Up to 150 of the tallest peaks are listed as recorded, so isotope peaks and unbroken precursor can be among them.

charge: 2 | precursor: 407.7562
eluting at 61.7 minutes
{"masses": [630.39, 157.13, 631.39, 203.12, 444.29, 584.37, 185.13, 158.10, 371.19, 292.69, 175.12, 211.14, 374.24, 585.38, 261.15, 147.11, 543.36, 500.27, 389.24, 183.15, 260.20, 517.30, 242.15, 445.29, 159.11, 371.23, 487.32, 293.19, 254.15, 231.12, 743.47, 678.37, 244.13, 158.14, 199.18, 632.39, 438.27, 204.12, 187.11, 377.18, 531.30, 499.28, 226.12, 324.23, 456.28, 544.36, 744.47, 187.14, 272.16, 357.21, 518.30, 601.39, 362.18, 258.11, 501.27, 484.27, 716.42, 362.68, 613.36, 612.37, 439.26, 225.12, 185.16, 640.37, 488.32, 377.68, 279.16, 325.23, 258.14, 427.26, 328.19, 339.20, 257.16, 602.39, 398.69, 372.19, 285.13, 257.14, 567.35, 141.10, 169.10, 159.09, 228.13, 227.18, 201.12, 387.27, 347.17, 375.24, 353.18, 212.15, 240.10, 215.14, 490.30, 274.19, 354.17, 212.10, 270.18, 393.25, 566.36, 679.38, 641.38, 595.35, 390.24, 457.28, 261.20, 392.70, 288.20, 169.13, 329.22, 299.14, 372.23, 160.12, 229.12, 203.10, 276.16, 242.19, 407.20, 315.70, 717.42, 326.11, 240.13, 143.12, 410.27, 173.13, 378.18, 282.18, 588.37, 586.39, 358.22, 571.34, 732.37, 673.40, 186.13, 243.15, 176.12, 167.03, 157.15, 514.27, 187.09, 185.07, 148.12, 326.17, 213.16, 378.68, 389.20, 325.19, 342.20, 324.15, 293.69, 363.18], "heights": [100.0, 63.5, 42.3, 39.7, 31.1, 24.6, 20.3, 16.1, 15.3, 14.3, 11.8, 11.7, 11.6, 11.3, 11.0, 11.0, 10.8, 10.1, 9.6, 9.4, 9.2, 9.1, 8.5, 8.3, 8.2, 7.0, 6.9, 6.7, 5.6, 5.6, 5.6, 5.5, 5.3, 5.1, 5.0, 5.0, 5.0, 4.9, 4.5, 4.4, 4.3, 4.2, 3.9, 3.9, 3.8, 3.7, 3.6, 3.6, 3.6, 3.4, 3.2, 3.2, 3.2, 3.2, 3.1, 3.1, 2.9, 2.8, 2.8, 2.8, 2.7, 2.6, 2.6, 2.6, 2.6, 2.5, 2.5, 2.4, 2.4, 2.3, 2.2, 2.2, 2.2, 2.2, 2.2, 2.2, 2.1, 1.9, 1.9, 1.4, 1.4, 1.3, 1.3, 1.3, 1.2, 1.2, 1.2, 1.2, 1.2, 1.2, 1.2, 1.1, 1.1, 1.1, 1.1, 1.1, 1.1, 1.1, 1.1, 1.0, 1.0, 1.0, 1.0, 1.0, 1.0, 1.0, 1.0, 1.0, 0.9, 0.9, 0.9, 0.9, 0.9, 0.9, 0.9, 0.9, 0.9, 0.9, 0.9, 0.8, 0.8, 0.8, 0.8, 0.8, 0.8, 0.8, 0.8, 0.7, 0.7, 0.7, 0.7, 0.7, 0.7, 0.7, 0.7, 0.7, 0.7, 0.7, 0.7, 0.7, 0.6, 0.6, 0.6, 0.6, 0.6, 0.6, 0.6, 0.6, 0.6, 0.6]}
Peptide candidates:
1. ALLQELK - likely, 70%
2. AILQELK - long shot, 30%
The sequence fits with Ile and with Leu.
Assigned peaks for the leading candidate: 147.11: y1; 260.20: y2; 389.24: y3; 517.30: y4; 630.39: y5; 315.70: y5^2; 743.47: y6; 185.13: b2; 242.19: y2-H2O; 371.23: y3-H2O; 499.28: y4-H2O; 500.27: y4-NH3; 612.37: y5-H2O; 157.13: a2; 199.18: int(LL-CO); 227.18: int(LL); 240.10: int(QE-H2O); 242.15: int(LQ); 258.11: int(QE); 353.18: int(LQE-H2O); 371.19: int(LQE); 148.12: y1 isotope; 158.14: a2 isotope; 186.13: b2 isotope; 261.20: y2 isotope; 372.19: int(LQE) isotope; 372.23: y3-H2O isotope; 501.27: y4-NH3 isotope; 518.30: y4 isotope; 631.39: y5 isotope; 632.39: y5 2nd isotope; 744.47: y6 isotope

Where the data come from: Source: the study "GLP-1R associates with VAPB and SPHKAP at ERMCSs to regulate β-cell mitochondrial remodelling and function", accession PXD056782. Taxon: Rattus norvegicus. Digestion protease: trypsin. Fragmentation: HCD; instrument: Q Exactive.